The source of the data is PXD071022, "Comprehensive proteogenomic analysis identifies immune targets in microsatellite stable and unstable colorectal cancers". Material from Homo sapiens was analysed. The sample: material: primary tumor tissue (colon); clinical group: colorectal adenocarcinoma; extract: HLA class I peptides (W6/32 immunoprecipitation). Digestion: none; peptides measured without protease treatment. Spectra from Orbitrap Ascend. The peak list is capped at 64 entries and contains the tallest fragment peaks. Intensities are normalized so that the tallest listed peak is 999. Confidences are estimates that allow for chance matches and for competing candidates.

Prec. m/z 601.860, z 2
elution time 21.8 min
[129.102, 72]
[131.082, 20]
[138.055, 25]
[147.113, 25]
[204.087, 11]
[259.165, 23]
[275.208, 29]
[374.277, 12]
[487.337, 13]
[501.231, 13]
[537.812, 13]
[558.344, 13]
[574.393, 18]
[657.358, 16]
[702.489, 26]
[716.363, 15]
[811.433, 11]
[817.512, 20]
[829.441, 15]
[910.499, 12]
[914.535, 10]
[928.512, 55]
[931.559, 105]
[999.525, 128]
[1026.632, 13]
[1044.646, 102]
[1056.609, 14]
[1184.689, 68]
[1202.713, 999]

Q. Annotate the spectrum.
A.
129.102,y1-H2O
131.082,a2
147.113,y1
275.208,y2
374.277,y3
501.231,b5
558.344,y10^2+
574.393,y5
702.489,y6
716.363,b7
811.433,b8-H2O
817.512,y7
829.441,b8
910.499,b9-H2O
914.535,y8-NH3
928.512,b9
931.559,y8
1026.632,y9-H2O
1044.646,y9
1056.609,b10
1202.713,prec

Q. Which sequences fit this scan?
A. SAINDKSIVKK
ID confidence: 0.99
Other contenders: nothing close

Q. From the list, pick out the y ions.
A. y1, y2, y3, y5, y6, y7, y8, y9 and y10.

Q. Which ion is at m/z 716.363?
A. m/z 716.363 represents b7, namely the first 7 residues (SAINDKS), charge 1+.